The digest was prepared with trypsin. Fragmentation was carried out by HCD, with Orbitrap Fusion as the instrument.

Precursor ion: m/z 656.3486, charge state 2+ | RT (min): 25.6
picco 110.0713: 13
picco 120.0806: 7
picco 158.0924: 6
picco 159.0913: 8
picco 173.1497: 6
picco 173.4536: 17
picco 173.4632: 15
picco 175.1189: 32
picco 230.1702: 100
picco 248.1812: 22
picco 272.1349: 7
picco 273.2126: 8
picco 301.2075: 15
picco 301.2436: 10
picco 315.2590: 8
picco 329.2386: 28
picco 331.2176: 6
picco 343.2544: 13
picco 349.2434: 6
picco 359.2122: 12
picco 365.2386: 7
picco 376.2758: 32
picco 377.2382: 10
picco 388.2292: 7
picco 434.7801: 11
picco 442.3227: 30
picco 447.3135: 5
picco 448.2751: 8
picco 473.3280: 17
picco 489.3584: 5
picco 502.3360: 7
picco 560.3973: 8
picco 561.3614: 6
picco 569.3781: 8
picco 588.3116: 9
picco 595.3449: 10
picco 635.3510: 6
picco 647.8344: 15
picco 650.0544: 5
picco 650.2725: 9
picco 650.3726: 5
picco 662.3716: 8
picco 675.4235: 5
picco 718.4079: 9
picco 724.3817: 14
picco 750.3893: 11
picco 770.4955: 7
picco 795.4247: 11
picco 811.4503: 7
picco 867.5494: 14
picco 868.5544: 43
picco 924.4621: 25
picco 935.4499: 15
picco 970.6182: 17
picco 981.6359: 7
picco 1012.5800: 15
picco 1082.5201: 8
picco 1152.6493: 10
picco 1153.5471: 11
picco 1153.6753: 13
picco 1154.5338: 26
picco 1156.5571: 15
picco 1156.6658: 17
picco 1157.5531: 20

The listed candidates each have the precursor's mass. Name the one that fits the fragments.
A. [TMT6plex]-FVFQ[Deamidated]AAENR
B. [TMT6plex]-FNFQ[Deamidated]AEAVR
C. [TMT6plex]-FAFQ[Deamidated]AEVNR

C

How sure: 99%
Peak annotations: 175.1189 y1+, 388.2292 y3+, 588.3116 y5+, 935.4499 y8+, 377.2382 b1+, 448.2751 b2+, 595.3449 b3+, 724.3817 b4+, 795.4247 b5+, 924.4621 b6+, 158.0924 y1-NH3+, 272.1349 y2-NH3+, 349.2434 a1+, 647.8344 prec-NH3++, 120.0806 immonium F, 230.1702 intact tag